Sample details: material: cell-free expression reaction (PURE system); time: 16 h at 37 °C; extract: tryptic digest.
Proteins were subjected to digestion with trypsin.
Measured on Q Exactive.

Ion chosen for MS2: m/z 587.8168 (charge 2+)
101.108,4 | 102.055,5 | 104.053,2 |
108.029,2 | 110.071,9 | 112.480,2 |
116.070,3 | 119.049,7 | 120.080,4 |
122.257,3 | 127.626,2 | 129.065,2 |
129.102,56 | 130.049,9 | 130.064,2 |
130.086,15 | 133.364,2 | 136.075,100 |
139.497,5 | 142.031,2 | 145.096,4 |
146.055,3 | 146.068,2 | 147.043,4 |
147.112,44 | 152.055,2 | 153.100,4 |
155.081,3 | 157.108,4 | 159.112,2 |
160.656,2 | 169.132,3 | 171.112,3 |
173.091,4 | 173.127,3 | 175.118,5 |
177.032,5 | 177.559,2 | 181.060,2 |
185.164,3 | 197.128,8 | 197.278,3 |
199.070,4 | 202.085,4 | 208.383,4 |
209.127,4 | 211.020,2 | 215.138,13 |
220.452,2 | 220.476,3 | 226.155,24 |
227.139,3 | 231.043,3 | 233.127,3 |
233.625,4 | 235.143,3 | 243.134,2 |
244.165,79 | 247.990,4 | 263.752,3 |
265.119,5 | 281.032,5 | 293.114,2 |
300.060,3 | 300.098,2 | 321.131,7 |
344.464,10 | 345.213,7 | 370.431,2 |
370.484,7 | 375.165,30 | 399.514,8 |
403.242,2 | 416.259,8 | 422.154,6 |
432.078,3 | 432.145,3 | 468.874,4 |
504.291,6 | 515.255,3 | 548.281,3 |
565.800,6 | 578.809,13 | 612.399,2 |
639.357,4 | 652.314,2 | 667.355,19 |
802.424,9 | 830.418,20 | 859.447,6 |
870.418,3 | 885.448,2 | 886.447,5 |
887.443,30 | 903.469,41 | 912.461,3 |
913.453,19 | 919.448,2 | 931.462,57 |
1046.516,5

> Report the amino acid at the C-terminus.
Lysine (K)

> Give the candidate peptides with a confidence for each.
- RVFTYYTPK, probability 99%

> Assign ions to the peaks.
y1 (147.112), y2 (244.165), y3 (345.213), y7 (919.448), b3 (403.242), b4 (504.291), b5 (667.355), b6 (830.418), b7 (931.462), y1-H2O (129.102), y1-NH3 (130.086), y2-H2O (226.155), y2-NH3 (227.139), b7-H2O (913.453), a5 (639.357), a6 (802.424), a7 (903.469), p-H2O 2+ (578.809), internal-TY (265.119), immonium K (101.108), immonium F (120.080), immonium Y (136.075)

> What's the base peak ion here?
Identity of m/z 136.075: immonium Y - the immonium ion of tyrosine.